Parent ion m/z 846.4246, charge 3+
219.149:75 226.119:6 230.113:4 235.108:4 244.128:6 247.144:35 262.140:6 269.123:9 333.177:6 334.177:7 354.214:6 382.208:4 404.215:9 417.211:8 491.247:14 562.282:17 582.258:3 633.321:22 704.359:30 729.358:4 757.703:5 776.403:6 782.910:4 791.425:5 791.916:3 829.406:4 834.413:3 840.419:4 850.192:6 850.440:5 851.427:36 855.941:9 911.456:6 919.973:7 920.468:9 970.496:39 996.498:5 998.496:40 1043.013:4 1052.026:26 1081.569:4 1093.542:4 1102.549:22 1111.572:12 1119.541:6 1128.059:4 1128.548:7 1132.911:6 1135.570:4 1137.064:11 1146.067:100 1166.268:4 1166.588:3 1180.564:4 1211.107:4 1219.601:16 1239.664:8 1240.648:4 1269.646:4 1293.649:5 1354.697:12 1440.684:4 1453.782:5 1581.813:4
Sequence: VFSTYTQEQVDKIFFAAASAADK
P(correct): 99%
Molecular formula: C116H173N27O37
Backbone bonds with an ion: 20 of 22
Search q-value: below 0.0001
Protein match: Aldehyde-alcohol dehydrogenase (adhE, A0A3E2V859)
Organism: Enterocloster citroniae
Measured neutral mass: 2536.252 Da
Residues whose order the peaks leave open: D11-K12, D22-K23
Explained peaks:
y21^2	1146.07
a2	219.15
y10	998.50
y18^2	970.50
y9	851.43
b2	247.14
y8	704.36
y19^2	1052.03
y7	633.32
y20^2	1102.55
y6	562.28
y22^2	1219.60
y5	491.25
y11	1111.57
y13	1354.70
y21-H2O^2	1137.06
y17^2 M+1	920.47
y4	404.22
y16^2	855.94
b4-H2O	417.21
y17^2	919.97
b3	334.18
y17-NH3^2	911.46
y3	333.18
y2-H2O	244.13
y2	262.14
y14	1453.78
y15^2	791.43
y20-H2O^2	1093.54
precursor-H2O^3	840.42
int. FS	235.11
int. TQ	230.11
y15-NH3^2	782.91
y19-H2O^2	1043.01

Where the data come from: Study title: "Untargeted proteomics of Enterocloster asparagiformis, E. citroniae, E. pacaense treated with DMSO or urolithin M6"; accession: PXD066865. Experimental condition: material: cell lysate; treatment: vehicle (DMSO); time: 4 h. The peptides result from digestion with trypsin. Measured on Orbitrap Fusion.